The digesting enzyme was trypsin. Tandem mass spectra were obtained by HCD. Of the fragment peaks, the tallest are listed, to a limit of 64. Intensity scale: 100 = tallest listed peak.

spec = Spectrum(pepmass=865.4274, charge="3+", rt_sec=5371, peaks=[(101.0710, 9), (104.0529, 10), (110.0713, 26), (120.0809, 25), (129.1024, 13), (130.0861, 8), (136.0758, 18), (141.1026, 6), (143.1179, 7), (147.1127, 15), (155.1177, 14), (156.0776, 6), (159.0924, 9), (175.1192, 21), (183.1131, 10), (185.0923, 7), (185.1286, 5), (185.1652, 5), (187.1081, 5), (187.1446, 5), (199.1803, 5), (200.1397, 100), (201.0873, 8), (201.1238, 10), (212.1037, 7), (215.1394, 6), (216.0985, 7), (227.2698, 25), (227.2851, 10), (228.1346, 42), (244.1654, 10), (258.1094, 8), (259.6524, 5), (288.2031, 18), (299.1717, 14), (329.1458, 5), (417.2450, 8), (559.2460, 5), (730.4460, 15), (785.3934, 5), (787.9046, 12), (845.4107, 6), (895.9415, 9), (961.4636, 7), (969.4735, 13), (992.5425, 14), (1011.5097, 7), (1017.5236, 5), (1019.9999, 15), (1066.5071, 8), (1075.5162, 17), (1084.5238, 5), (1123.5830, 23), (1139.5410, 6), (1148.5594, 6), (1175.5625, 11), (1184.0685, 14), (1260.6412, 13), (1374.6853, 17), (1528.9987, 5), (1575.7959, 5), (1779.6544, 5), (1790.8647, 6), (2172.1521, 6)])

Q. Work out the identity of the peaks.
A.
ion	m/z
y1 +R	175.1192
y2 +L	288.2031
y3 +E	417.2450
y6 +SLL	730.4460
y8 +FD	992.5425
y9 +M	1123.5830
y10 +H	1260.6412
y11 +N	1374.6853
y13++ +SL	787.9046
y14++ +D	845.4107
y15 +T	1790.8647
y15++	895.9415
y16++ +F	969.4735
y17++ +T	1019.9999
y19++ +EQ	1148.5594
y20++ +A	1184.0685
b2 +NI	228.1346
b3 +A	299.1717
y18-NH3++	1075.5162
y19-H2O++	1139.5410
y20-NH3++	1175.5625
a2	200.1397
SL-H2O internal	183.1131
IA internal	185.1286
AE internal	201.0873
SL internal	201.1238
EQ internal	258.1094
AEQ internal	329.1458
imm(Q)	101.0710
imm(M)	104.0529
imm(H)	110.0713
imm(F)	120.0809

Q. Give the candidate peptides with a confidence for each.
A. {"NIAEQTFTDSLNHMFDSLLELR": "99%"}

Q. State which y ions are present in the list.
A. y1, y2, y3, y6, y8, y9, y10, y11, y13, y14, y15, y16, y17, y19 and y20.